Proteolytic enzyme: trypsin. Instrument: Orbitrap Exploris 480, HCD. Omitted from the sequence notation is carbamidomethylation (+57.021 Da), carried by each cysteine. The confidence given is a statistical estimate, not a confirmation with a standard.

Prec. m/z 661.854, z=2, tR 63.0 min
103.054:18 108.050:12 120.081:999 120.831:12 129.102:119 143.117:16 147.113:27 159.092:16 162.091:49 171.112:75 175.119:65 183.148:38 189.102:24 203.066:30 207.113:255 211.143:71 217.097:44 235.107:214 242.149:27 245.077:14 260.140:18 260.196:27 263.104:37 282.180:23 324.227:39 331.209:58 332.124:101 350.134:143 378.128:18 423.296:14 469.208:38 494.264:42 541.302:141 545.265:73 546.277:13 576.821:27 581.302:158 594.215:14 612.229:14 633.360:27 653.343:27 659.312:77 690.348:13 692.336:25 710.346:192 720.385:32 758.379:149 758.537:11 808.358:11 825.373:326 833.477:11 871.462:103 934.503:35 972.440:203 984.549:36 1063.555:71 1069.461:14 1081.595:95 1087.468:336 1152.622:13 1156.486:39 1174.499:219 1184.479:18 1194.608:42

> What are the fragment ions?
147.113 y1+
260.196 y2+
633.360 y5+
720.385 y6+
833.477 y7+
1063.555 y9+
1194.608 y10+
260.140 b2+
690.348 b6+
129.102 y1-H2O+
653.343 prec-NH3++
120.081 immonium F

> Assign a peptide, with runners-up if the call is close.
1. KMETISPFELK (confident)
Probably co-isolated: FSDFDESYGVR, 2+, precursor 661.29. Ions: y1+ 175.119, b2+ 235.107, y3+ 331.209, b3+ 350.134, y5+ 581.302, b5+ 612.229, y6+ 710.346, y7+ 825.373, y8+ 972.440, y9+ 1087.468, y10+ 1174.499